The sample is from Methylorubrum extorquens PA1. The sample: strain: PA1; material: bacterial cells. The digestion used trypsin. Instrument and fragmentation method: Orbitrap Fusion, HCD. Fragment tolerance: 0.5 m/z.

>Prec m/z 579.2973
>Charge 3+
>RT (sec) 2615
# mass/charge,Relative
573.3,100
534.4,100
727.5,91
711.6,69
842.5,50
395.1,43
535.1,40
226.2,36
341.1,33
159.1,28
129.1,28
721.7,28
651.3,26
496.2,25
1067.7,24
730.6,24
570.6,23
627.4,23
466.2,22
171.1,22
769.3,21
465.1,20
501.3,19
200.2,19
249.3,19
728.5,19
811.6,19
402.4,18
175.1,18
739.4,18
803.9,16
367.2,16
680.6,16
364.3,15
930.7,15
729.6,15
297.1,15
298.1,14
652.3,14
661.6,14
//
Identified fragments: 175.1: y1 +R; 402.4: y3 +VQ; 501.3: y4 +V; 727.5: y6 +PE; 364.3: y6++; 842.5: y7 +D; 1067.7: y9 +PK; 534.4: y9++; 627.4: y10++ +W; 711.6: y12++ +PA; 769.3: y13++ +D; 200.2: b2 +QA; 297.1: b3-H2O; 466.2: b5-NH3; 651.3: b6-H2O; 573.3: p-H2O+++; 159.1: immonium W; 652.3: b6-H2O 13C; 728.5: y6 13C
Hits:
  QADPAWPKDPEVVQR (confidence 0.99)
Mods: none
Molecular formula: C77H118N22O24
Matched intensity: 59%
Cleavages seen: 9 of 14
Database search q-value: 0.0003
Stretches of unproven order: Q1-A2, P4-A5, P7-K8, P10-E11, V13-Q14